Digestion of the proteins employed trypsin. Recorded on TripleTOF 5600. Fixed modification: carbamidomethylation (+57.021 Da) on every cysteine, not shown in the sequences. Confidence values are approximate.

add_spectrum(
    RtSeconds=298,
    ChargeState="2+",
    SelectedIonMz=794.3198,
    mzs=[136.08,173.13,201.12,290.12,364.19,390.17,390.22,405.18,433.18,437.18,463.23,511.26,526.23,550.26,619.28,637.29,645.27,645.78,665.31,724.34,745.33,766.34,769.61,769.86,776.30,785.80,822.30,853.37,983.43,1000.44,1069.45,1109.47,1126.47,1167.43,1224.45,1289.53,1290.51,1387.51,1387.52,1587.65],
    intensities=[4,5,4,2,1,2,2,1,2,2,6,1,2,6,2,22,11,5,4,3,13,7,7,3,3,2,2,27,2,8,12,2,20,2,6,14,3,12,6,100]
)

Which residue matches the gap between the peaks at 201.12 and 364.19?
The two peaks differ by 163.07; this matches tyrosine (Y), residue mass 163.06.

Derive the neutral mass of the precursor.
The value is 1586.625 Da, the product of (m/z − 1.00728) and 2.

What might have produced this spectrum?
SIYGS[Phospho]FSESSGGSSR
Estimated confidence: 0.99

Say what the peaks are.
| m/z | ion |
|---|---|
| 853.37 | y9 |
| 637.29 | y7 |
| 1126.47 | y12-98 |
| 1289.53 | y13-98 |
| 745.33 | parent-98(2+) |
| 1069.45 | y11-98 |
| 645.27 | y13-98(2+) |
| 1000.44 | y10 |
| 766.34 | y8 |
| 1224.45 | y12 |
| 550.26 | y6 |
| 463.23 | y5 |
| 1387.52 | y13 |
| 173.13 | a2 |
| 201.12 | b2 |
| 136.08 | Imm-Y |
| 724.34 | b7-98 |
| 619.28 | y7-18 |
| 1167.43 | y11 |
| 785.80 | parent-17(2+) |
| 822.30 | b7 |
| 364.19 | b3 |

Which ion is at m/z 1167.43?
The peak at m/z 1167.43 is the ion y11, which here means the last 11 residues (SFSESSGGSSR), charge 1+.